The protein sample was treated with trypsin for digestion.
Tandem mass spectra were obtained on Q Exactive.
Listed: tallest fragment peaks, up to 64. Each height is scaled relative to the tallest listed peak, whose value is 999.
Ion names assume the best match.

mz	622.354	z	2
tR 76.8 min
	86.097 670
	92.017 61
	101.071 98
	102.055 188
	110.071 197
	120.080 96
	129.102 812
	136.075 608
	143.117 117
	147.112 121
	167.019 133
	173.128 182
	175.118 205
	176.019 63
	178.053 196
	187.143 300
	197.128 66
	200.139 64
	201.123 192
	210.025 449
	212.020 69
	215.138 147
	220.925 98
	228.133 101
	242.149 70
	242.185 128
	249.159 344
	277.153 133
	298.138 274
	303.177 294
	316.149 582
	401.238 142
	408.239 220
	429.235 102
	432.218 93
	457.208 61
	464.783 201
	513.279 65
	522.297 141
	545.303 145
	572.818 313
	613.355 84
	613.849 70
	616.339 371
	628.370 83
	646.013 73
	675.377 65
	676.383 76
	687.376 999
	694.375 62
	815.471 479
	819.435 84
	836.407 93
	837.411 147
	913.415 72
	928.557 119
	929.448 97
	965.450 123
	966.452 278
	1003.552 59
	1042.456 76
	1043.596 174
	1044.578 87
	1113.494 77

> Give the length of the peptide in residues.
11 residues in total.

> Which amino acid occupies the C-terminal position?
Arginine, written R.

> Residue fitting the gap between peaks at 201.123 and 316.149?
Observed difference: 115.026. Matching residue: aspartate (D). Residue mass: 115.027.

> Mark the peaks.
687.376: y6
86.097: imm. L/I
316.149: b3
815.471: y7
616.339: y5
572.818: y10++
303.177: y2
298.138: b3-H2O
408.239: y7++
175.118: y1
464.783: y8++
201.123: b2
102.055: imm. E
173.128: a2
545.303: y4
401.238: a4
522.297: y9++
242.185: internal LK
928.557: y8
429.235: b4
101.071: imm. Q
432.218: y3
628.370: b6
200.139: internal KA

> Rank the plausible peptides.
* VTDLKAALEQR | confident, 99%

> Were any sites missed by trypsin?
1 skipped, after K5.

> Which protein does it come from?
Apoptotic chromatin condensation inducer in the nucleus (ACIN1, Q9UKV3, Homo sapiens), residues 77 to 87; the same sequence is also encoded elsewhere (other genes: 1).

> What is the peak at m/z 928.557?
m/z: 928.557 | Ion: y8 | Description: the last 8 residues (LKAALEQR), charge 1+